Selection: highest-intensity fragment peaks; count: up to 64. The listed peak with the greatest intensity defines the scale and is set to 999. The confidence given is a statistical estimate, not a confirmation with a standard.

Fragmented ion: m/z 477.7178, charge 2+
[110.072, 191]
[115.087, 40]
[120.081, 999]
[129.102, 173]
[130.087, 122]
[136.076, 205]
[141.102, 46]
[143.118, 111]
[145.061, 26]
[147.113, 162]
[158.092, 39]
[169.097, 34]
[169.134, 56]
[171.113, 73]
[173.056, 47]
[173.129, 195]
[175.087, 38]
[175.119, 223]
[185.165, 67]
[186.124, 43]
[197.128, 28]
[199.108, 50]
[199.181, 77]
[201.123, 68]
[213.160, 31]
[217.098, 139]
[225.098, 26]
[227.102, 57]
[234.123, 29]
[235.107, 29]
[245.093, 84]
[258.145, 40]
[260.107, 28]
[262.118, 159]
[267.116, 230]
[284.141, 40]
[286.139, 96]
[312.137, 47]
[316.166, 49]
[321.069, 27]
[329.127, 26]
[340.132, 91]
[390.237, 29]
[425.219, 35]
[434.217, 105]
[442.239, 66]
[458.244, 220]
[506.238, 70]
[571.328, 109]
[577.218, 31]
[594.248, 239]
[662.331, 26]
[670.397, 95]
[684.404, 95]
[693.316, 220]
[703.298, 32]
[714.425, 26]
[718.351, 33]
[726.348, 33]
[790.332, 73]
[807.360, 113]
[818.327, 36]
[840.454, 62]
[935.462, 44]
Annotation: imm(F) = 120.081, y(1)-17 = 158.092, y(1) = 175.119, a(2) = 234.123, b(2)-17 = 245.093, b(2) = 262.118, y(3) = 434.217, y(4)-17 = 577.218, y(4) = 594.248, y(5) = 693.316, y(6)-17 = 790.332, y(6) = 807.360
Likeliest peptide: FNVC(cam)C(cam)VR, 99%
PTMs: carbamidomethylation on C4 and carbamidomethylation on C5
Monoisotopic mass: 953.4211 Da
Explained intensity: 38%
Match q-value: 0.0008

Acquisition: The study's record names Spodoptera frugiperda and Trichoplusia ni. The sample: strain: Sf21; material: cells; extract: tryptic peptides, high pH reversed-phase prefractionated; method: MaxQuant Andromeda peak list, HCD FTMS. Digestion: trypsin. Where isotope peaks gave a fragment's charge, it was converted to its singly charged m/z.